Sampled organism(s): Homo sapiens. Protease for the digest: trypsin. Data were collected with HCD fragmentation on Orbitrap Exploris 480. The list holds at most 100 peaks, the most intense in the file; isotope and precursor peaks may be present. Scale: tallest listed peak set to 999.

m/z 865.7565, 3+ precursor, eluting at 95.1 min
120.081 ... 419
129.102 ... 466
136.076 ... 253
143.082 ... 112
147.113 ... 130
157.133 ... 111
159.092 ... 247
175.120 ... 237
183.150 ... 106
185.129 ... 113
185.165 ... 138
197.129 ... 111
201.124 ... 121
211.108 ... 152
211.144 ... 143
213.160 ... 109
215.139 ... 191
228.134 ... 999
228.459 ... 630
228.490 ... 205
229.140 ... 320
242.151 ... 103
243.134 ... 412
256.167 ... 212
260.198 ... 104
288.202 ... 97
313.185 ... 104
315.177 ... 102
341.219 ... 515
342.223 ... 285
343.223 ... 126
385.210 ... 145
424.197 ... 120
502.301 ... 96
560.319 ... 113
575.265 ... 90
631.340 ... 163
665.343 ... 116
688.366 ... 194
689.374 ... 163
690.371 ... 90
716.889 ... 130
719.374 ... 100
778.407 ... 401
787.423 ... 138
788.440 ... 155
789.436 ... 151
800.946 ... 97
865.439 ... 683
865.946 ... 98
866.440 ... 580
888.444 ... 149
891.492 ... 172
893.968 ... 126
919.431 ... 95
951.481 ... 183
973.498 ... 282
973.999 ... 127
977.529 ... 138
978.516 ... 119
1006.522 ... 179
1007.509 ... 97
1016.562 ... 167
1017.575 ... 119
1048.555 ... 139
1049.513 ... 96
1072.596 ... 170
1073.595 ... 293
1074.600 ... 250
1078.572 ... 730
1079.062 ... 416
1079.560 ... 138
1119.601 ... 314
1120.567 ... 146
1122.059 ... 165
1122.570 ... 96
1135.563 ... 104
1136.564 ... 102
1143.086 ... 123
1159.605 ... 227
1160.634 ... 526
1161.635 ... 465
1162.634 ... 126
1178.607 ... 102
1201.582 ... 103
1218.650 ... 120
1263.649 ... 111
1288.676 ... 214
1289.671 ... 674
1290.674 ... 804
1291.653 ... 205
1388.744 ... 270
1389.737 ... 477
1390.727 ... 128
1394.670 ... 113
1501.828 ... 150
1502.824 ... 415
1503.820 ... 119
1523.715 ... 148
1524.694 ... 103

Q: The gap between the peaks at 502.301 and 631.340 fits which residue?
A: Delta = 129.039; match: glutamate (E) (residue mass 129.043).

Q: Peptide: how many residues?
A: Its length is 21 residues.

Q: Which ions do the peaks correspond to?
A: 147.11 (y1+ +K), 260.20 (y2+ +L), 502.30 (y4+ +NQ), 631.34 (y5+ +E), 778.41 (y6+ +F), 891.49 (y7+ +I), 1006.52 (y8+ +D), 1135.56 (y9+ +E), 1394.67 (y11+ +MQ), 1523.72 (y12+ +E), 919.43 (y14++ +WK), 143.08 (b2+ +AA), 256.17 (b3+ +L), 385.21 (b4+ +E), 1201.58 (b10+), 129.10 (y1-H2O+), 120.08 (imm F), 159.09 (imm W), 1136.56 (y9+ iso1)

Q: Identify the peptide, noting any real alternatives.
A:
- AALELEMWKEMQEDIFENQLK [99%]

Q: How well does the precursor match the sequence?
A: With a calculated m/z of 865.7538, the error comes to +3.1 ppm.

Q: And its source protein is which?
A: Centrosomal protein of 120 kDa (CEP120, Q8N960), residues 653 to 673.